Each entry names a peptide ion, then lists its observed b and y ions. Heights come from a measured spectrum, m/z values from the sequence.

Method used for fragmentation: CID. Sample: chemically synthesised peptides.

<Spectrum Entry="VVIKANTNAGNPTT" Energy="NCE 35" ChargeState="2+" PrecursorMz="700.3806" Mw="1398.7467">
<moz>199.144 221.113 312.228 318.166 420.751 432.209 440.323 456.269 484.780 489.230 511.360 541.801 544.770 560.267 590.328 601.312 625.403 640.852 650.846 674.310 726.451 775.358 840.494 889.401 911.531 960.438 968.552 1082.595 1088.533 1179.648 1201.617</moz>
<i>2.1 0.5 3.3 42.0 0.2 3.1 4.1 0.1 0.1 5.1 4.9 5.4 0.1 12.3 3.9 18.8 10.7 34.8 0.8 15.3 7.1 10.1 13.2 4.5 16.3 12.3 6.2 100.0 6.2 0.1 3.6</i>
<annotation>"b2+" "y2+" "b3+" "y3+" "b8++" "y4+" "b4+" "b9++" "b10++" "y5+" "b5+" "b11++" "y11++" "y6+" "b12++" "y12++" "b6+" "b13++" "y13++" "y7+" "b7+" "y8+" "b8+" "y9+" "b9+" "y10+" "b10+" "b11+" "y11+" "b12+" "y12+"</annotation>
</Spectrum>

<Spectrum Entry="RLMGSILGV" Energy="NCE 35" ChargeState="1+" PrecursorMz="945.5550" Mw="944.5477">
<moz>270.192 401.233 401.276 458.254 488.308 545.286 545.329 658.370 676.370 771.455 789.454 828.476</moz>
<i>0.7 6.6 6.6 12.0 2.1 13.7 13.7 23.8 3.7 36.2 11.6 100.0</i>
<annotation>"b2+" "b3+" "y4+" "b4+" "y5+" "b5+" "y6+" "b6+" "y7+" "b7+" "y8+" "b8+"</annotation>
</Spectrum>

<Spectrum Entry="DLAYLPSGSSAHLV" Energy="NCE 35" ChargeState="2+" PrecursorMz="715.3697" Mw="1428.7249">
<moz>229.118 231.170 300.155 335.680 368.229 379.196 427.722 439.266 463.219 484.264 526.298 565.796 576.303 600.288 601.314 613.330 656.830 670.352 673.356 757.384 760.388 817.409 854.437 904.441 967.521 991.473 1062.510 1130.584 1199.569 1201.621 1312.653 1314.705</moz>
<i>3.5 0.2 9.9 0.1 2.3 0.1 2.1 0.6 17.6 2.0 2.5 1.8 44.6 1.3 7.4 1.4 3.4 3.1 1.2 2.5 0.9 0.7 100.0 2.0 27.3 0.4 0.6 8.7 0.6 2.1 0.1 0.1</i>
<annotation>"b2+" "y2+" "b3+" "y7++" "y3+" "y8++" "y9++" "y4+" "b4+" "y10++" "y5+" "y11++" "b5+" "b12++" "y12++" "y6+" "b13++" "y7+" "b6+" "y8+" "b7+" "b8+" "y9+" "b9+" "y10+" "b10+" "b11+" "y11+" "b12+" "y12+" "b13+" "y13+"</annotation>
</Spectrum>

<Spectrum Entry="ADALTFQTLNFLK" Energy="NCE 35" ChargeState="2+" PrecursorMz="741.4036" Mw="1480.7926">
<moz>258.108 260.197 368.224 371.193 407.265 472.240 521.308 556.311 612.853 619.309 634.392 648.372 735.440 747.367 848.415 863.499 961.499 1010.567 1075.542 1111.615 1222.610 1224.699 1295.736 1335.694</moz>
<i>12.4 8.4 0.3 12.9 32.2 16.5 84.8 2.8 16.5 24.4 27.9 11.8 35.1 2.0 14.8 64.1 42.0 89.6 26.1 100.0 20.9 6.5 1.4 34.6</i>
<annotation>"b3+" "y2+" "y6++" "b4+" "y3+" "b5+" "y4+" "y9++" "y10++" "b6+" "y5+" "y11++" "y6+" "b7+" "b8+" "y7+" "b9+" "y8+" "b10+" "y9+" "b11+" "y10+" "y11+" "b12+"</annotation>
</Spectrum>

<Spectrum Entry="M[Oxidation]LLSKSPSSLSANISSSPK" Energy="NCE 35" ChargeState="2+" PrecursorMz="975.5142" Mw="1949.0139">
<moz>331.198 374.211 418.230 461.243 474.247 502.275 505.262 530.789 574.305 589.307 589.338 618.346 637.833 666.845 676.370 681.349 723.387 732.389 745.396 766.903 773.423 788.912 803.426 810.419 845.455 853.935 860.455 890.458 901.997 902.461 947.487 1003.542 1060.571 1090.574 1147.603 1177.606 1218.640 1274.659 1332.683 1361.691 1445.767 1489.786 1532.799 1576.818 1619.831 1689.902 1706.863 1803.916</moz>
<i>1.1 10.8 1.3 7.6 0.3 0.3 6.7 0.1 0.6 6.6 6.6 3.5 1.9 0.2 23.4 0.9 1.6 5.3 6.3 0.7 1.2 14.3 5.1 1.1 15.3 1.5 2.0 15.2 1.5 2.7 7.4 5.9 4.6 5.7 2.0 4.8 3.0 100.0 2.7 76.2 3.8 10.1 1.2 13.9 1.6 2.9 5.2 0.1</i>
<annotation>"y3+" "b3+" "y4+" "b4+" "b9++" "y10++" "y5+" "b10++" "b11++" "y12++" "b5+" "y6+" "y13++" "b13++" "b6+" "y14++" "b14++" "y7+" "y15++" "b15++" "b7+" "y16++" "y8+" "b16++" "y17++" "b17++" "b8+" "y9+" "y18++" "b18++" "b9+" "y10+" "b10+" "y11+" "b11+" "y12+" "b12+" "y13+" "b13+" "y14+" "b14+" "y15+" "b15+" "y16+" "b16+" "y17+" "b17+" "b18+"</annotation>
</Spectrum>

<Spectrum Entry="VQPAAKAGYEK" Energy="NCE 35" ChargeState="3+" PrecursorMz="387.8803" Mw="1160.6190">
<moz>147.113 228.134 248.624 276.155 284.142 298.182 325.187 333.700 348.190 362.211 396.224 419.227 439.219 467.753 496.240 508.264 531.783 567.277 595.356 666.393 695.372 766.409 837.446 886.478</moz>
<i>0.3 22.0 0.1 0.1 0.5 0.2 0.1 0.1 0.1 0.1 0.1 0.5 0.2 100.0 0.4 0.2 1.6 0.6 0.1 0.1 0.1 0.4 0.1 0.1</i>
<annotation>"y1+" "b2+" "y4++" "y2+" "y5++" "b6++" "b3+" "b7++" "y6++" "b8++" "b4+" "y8++" "y3+" "y9++" "y4+" "b10++" "y10++" "y5+" "b6+" "b7+" "y6+" "y7+" "y8+" "b9+"</annotation>
</Spectrum>

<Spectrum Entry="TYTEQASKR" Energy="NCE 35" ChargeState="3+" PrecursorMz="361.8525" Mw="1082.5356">
<moz>175.119 231.145 265.118 295.174 303.214 410.220 455.219 461.283 491.751 589.342</moz>
<i>4.0 1.1 17.9 1.0 1.3 100.0 0.4 1.1 9.1 0.9</i>
<annotation>"y1+" "y4++" "b2+" "y5++" "y2+" "y7++" "b8++" "y4+" "y8++" "y5+"</annotation>
</Spectrum>

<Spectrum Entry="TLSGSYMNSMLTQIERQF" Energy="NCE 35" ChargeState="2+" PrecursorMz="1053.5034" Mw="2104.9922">
<moz>294.145 302.171 359.193 446.225 450.246 579.289 583.305 609.288 683.843 692.373 740.328 749.363 820.431 854.371 874.411 902.921 906.935 921.479 941.403 946.438 970.964 1002.979 1034.563 1072.444 1165.603 1185.528 1252.635 1286.576 1366.678 1414.634 1497.719 1527.718 1656.761 1660.782 1747.814 1804.836 1812.862 1891.868</moz>
<i>0.2 0.1 0.8 2.2 39.4 54.3 1.0 5.2 1.6 71.1 5.7 1.5 62.0 10.5 4.5 16.6 22.2 100.0 12.0 65.1 75.2 3.1 43.3 7.2 28.4 15.4 42.8 13.2 39.2 12.4 32.0 18.6 13.9 12.3 2.6 1.9 15.7 3.1</i>
<annotation>"y2+" "b3+" "b4+" "b5+" "y3+" "y4+" "y9++" "b6+" "y11++" "y5+" "b7+" "y12++" "y6+" "b8+" "y14++" "y15++" "b16++" "y7+" "b9+" "y16++" "b17++" "y17++" "y8+" "b10+" "y9+" "b11+" "y10+" "b12+" "y11+" "b13+" "y12+" "b14+" "b15+" "y13+" "y14+" "y15+" "b16+" "y16+"</annotation>
</Spectrum>